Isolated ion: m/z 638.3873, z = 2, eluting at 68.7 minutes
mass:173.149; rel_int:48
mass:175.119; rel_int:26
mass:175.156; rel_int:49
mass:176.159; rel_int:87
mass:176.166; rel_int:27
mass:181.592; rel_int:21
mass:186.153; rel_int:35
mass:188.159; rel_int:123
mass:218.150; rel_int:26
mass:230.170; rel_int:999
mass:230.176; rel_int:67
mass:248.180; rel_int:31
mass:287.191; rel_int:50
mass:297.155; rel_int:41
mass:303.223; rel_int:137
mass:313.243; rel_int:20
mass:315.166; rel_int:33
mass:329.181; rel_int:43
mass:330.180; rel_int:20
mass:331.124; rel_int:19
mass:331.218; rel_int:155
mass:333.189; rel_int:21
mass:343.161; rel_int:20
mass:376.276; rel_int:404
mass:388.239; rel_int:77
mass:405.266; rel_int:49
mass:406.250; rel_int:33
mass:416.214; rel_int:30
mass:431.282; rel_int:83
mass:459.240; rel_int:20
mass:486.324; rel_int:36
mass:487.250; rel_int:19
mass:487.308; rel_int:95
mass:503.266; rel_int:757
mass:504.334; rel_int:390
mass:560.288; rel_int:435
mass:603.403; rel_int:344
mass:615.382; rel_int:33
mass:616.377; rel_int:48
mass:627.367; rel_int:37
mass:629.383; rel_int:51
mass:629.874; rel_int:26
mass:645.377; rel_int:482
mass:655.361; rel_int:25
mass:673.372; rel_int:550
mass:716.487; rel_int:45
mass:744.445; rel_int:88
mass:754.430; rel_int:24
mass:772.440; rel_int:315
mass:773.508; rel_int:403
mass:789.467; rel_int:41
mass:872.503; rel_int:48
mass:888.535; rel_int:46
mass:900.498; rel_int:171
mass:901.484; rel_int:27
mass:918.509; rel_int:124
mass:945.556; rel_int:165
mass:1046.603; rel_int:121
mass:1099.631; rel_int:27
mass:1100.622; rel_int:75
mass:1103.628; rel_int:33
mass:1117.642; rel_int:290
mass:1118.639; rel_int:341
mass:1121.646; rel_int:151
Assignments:
376.276  y1 +K[TMT6plex]
504.334  y2 +Q
603.403  y3 +V
716.487  y4 +I
773.508  y5 +G
888.535  y6 +D
945.556  y7 +G
331.218  b1 +[TMT6plex]-T
388.239  b2 +G
503.266  b3 +D
560.288  b4 +G
673.372  b5 +I
772.440  b6 +V
900.498  b7 +Q
486.324  y2-18
487.308  y2-17
655.361  b5-18
754.430  b6-18
303.223  a1
645.377  a5
744.445  a6
872.503  a7
629.383  precursor-18^2
629.874  precursor-17^2
343.161  internal-GDGI
230.170  cleaved tag
Peptide: [TMT6plex]-TGDGIVQK[TMT6plex]
Confidence: 0.99
Mods: a TMT 6/10/11-plex tag on the N-terminus and a TMT 6/10/11-plex tag on K8
Monoisotopic mass: 1274.7600 Da
Backbone bonds with an ion: 7 of 7

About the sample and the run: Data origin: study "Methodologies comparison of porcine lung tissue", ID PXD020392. Sample from Sus scrofa domesticus. Experimental condition: material: lung tissue; tmt mix: control and hydrogen sulfide inhalation lung samples; fraction: fraction 4. Cleavage enzyme: trypsin. Acquired on Orbitrap Fusion Lumos with HCD.